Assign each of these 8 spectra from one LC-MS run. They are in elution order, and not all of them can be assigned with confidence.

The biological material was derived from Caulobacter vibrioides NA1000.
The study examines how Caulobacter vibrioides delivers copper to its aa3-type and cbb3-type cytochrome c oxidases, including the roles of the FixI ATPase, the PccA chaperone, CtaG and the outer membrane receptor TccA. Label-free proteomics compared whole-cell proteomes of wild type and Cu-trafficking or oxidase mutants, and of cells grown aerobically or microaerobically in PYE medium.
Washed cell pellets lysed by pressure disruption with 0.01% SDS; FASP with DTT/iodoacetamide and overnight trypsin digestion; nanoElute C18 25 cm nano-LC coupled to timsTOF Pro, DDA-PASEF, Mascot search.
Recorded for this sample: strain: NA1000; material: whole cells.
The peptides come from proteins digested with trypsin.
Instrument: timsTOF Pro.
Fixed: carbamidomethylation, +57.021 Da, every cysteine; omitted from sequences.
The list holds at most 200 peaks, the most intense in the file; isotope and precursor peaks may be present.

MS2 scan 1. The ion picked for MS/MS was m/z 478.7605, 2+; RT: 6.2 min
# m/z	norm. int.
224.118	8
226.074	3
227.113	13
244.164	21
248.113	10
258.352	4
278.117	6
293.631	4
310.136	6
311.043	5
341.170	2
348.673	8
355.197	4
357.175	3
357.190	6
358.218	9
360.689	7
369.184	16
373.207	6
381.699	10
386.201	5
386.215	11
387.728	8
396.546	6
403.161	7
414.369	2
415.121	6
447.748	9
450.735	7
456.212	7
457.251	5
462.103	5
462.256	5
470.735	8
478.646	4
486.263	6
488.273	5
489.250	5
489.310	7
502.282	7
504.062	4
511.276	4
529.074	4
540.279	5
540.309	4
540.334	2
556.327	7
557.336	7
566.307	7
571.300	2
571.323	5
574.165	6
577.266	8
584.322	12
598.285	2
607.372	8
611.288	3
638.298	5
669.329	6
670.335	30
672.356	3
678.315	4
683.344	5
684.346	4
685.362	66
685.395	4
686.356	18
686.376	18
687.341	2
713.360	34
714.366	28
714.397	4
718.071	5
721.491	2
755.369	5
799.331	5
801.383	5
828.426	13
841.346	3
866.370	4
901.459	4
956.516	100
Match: no peptide assigned
Measured neutral mass: 955.506 Da

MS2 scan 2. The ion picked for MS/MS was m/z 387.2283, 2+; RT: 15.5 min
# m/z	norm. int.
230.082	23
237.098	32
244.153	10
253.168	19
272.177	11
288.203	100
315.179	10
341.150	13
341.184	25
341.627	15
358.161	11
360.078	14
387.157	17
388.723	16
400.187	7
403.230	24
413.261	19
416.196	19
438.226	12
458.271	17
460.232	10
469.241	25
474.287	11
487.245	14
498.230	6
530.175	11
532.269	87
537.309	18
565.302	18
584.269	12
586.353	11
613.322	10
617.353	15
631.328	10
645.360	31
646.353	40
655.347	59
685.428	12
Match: unknown
Measured neutral mass: 772.442 Da

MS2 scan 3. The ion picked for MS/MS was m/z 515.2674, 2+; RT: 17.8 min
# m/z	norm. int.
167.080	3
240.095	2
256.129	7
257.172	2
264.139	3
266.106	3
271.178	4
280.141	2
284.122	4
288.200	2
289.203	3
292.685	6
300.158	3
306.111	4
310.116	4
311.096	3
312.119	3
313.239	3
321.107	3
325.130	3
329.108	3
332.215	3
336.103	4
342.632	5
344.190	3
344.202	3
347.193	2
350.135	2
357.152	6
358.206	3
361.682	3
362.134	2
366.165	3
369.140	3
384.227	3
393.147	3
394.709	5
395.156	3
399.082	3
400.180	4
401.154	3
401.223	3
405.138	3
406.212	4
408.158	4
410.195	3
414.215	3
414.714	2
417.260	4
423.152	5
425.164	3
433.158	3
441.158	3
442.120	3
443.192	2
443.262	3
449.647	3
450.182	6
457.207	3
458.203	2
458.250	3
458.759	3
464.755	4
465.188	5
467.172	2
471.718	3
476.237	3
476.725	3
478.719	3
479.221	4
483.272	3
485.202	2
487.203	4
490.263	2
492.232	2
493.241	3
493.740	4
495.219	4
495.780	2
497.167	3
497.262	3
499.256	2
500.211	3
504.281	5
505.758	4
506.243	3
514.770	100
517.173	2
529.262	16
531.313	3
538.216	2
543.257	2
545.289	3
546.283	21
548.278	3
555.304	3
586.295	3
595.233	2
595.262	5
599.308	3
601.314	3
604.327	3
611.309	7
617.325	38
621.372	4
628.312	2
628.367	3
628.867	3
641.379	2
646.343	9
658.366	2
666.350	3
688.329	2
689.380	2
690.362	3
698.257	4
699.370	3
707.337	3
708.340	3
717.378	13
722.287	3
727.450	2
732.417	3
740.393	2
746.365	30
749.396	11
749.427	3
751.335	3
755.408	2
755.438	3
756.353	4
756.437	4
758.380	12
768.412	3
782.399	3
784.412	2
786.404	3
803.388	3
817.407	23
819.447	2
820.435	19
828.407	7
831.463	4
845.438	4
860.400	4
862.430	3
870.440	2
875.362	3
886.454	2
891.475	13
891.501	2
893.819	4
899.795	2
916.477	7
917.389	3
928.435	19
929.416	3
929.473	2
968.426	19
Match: no peptide assigned
Measured neutral mass: 1028.520 Da
Seems to contain ions of: IAQAVAEAEK, 2+, precursor 515.28. Ions: y3 347.19, y4 476.24, y6 646.34, y7 717.38, y8 845.44, y9 916.48

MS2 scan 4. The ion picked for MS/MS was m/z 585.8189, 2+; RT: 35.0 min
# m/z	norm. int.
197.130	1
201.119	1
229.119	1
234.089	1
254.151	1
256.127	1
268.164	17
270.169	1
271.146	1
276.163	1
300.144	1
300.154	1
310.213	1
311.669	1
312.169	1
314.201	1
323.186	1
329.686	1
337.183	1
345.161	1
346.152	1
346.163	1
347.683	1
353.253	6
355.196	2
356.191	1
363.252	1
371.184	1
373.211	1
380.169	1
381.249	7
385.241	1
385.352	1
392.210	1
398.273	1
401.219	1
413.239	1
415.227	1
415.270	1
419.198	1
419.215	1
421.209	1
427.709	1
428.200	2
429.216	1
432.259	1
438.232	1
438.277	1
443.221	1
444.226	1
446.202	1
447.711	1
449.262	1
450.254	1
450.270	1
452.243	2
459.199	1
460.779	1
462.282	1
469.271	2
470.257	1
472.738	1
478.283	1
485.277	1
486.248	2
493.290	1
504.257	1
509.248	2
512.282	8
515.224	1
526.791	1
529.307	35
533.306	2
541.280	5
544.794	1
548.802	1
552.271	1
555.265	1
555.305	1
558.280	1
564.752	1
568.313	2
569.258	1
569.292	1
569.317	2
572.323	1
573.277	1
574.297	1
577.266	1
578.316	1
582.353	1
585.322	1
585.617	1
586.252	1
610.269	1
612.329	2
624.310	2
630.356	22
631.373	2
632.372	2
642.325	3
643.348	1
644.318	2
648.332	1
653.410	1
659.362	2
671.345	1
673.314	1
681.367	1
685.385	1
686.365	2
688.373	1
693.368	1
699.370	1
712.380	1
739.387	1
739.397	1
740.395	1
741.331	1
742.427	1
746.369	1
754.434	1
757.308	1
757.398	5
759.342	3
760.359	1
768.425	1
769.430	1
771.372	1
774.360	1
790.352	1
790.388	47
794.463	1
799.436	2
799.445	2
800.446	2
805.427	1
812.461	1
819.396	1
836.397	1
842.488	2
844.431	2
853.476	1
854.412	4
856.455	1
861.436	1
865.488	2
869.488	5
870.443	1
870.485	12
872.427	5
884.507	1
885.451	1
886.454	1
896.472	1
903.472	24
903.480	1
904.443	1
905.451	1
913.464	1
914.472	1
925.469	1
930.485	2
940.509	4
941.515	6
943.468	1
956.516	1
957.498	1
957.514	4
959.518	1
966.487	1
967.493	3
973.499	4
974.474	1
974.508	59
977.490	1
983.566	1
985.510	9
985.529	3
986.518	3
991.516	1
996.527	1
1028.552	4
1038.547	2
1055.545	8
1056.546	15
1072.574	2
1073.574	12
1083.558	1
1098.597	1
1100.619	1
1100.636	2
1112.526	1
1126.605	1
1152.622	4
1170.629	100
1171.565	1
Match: no confident match
Measured neutral mass: 1169.623 Da
Seems to contain ions of: KGHYSLLAIDAPAPAVK, 3+, precursor 584.33. Ions: b4 486.25, b5 573.28, b6 686.37, y8 768.43, b7 799.45, b8 870.49, b9 983.57, b10 1098.60

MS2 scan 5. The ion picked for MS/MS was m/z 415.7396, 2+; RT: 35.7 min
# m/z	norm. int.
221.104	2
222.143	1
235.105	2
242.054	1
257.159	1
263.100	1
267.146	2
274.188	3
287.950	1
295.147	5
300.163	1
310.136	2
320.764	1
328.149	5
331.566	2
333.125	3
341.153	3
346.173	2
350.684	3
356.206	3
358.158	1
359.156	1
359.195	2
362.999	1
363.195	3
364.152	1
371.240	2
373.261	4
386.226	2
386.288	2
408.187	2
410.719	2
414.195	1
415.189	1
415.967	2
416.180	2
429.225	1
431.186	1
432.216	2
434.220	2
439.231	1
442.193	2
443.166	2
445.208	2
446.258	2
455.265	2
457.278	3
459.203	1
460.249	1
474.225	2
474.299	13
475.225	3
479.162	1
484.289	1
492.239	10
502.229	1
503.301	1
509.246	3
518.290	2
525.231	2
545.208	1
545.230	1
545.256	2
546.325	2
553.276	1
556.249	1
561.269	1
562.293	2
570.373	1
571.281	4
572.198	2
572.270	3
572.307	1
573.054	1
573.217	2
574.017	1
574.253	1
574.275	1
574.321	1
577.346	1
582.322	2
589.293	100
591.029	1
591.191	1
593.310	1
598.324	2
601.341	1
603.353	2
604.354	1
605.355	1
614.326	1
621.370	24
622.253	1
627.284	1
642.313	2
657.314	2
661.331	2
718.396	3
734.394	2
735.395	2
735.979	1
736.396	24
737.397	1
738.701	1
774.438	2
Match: AGVETVVR
Conf.: 0.60
Measured neutral mass: 829.465 Da
Ion assignments:
274.19: y2 +VR
373.26: y3 +V
474.30: y4 +T
603.35: y5 +E
257.16: y2-NH3
457.28: y4-NH3
604.35: y5 13C

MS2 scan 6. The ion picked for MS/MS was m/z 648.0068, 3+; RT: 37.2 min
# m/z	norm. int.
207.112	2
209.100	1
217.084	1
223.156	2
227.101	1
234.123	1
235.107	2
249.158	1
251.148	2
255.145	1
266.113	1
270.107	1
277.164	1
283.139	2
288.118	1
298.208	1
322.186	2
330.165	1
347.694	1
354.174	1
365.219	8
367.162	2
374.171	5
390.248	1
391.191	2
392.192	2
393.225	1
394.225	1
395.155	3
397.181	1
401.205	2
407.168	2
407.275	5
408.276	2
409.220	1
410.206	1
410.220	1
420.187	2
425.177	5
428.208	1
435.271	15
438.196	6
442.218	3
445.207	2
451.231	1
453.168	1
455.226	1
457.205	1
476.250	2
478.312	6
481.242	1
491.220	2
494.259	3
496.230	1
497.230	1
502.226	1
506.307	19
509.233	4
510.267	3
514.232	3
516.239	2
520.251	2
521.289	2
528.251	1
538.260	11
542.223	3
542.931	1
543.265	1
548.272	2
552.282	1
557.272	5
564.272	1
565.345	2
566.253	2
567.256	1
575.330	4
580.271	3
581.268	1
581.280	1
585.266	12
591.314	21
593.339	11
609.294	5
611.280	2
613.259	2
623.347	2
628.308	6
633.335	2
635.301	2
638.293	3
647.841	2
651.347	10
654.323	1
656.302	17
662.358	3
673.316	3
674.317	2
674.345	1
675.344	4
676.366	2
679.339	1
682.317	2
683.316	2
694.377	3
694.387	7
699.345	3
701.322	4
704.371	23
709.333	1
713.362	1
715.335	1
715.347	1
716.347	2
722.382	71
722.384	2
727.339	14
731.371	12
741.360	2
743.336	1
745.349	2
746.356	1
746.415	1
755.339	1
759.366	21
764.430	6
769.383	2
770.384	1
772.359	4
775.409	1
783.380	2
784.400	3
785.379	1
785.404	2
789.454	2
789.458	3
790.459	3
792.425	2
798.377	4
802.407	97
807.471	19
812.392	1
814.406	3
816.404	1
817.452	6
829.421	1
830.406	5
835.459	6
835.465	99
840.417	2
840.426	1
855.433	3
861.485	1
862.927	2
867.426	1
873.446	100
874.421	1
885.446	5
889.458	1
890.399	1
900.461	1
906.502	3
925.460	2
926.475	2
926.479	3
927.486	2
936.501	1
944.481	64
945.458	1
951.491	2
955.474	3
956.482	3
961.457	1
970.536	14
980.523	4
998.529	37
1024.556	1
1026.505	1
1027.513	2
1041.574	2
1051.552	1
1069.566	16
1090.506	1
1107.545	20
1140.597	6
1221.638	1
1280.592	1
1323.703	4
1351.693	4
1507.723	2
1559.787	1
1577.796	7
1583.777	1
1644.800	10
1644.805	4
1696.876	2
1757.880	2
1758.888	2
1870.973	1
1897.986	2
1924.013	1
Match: unknown
Measured neutral mass: 1940.999 Da

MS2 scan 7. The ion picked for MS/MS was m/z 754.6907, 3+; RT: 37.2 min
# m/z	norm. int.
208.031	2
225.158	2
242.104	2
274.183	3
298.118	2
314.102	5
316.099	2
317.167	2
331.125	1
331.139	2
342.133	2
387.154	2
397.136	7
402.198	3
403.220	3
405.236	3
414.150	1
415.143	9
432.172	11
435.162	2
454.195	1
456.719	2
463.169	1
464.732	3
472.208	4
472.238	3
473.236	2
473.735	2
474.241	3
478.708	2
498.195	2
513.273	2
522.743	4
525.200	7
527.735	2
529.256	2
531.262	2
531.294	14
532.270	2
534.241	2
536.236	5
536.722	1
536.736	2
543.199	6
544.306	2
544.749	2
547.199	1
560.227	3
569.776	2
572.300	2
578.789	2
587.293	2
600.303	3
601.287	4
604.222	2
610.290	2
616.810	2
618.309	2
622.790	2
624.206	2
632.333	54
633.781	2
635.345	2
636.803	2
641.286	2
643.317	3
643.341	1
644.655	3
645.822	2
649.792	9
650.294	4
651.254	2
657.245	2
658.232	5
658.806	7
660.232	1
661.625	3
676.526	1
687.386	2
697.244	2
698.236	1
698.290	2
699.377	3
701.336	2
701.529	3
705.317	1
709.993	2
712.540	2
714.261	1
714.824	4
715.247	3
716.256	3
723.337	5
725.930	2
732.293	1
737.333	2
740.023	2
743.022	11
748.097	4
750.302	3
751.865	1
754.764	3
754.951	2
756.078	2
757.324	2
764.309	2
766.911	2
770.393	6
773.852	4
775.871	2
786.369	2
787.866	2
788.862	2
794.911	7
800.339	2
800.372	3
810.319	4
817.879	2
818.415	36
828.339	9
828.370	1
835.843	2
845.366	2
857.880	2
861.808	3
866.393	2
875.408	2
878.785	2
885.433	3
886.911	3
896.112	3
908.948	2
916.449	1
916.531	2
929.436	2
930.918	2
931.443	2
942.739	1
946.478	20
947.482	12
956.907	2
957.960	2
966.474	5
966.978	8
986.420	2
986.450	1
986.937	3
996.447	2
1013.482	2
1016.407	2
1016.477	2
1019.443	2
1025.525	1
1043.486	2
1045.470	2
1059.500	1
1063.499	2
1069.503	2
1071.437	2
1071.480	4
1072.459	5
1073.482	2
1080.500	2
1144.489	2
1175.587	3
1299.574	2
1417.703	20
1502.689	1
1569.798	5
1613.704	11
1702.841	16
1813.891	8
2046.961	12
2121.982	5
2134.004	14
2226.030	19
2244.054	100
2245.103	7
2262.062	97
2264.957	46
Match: none found
Measured neutral mass: 2261.050 Da

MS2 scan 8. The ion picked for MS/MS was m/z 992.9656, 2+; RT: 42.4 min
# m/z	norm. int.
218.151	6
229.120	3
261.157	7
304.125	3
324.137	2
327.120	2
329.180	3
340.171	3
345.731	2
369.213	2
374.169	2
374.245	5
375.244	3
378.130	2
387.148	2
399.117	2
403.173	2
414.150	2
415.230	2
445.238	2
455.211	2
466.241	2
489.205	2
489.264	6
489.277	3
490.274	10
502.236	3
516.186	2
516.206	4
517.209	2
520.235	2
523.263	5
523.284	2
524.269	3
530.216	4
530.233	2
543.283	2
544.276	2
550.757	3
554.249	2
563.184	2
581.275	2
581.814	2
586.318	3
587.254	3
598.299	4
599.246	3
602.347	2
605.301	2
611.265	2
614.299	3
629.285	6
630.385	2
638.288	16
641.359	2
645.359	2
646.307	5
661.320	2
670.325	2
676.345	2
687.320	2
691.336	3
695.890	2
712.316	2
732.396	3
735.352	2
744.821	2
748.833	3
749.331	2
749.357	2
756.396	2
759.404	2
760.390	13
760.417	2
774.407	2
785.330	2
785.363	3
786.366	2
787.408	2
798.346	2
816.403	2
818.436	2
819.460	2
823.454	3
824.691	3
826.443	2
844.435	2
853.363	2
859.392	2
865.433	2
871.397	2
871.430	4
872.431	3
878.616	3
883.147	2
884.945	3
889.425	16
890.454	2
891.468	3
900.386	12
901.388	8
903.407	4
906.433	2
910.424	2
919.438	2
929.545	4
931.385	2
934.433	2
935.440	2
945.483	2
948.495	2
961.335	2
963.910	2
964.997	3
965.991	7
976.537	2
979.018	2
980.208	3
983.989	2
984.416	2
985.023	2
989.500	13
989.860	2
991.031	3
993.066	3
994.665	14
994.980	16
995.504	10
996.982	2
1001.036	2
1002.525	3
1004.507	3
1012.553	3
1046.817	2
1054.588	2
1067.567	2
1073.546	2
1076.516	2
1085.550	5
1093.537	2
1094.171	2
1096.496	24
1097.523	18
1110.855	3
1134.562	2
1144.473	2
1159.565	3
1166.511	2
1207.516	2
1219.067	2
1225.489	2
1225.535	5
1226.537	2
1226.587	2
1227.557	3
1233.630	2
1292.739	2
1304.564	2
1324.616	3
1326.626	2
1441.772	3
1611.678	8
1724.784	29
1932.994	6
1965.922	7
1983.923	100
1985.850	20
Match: no peptide assigned
Measured neutral mass: 1983.917 Da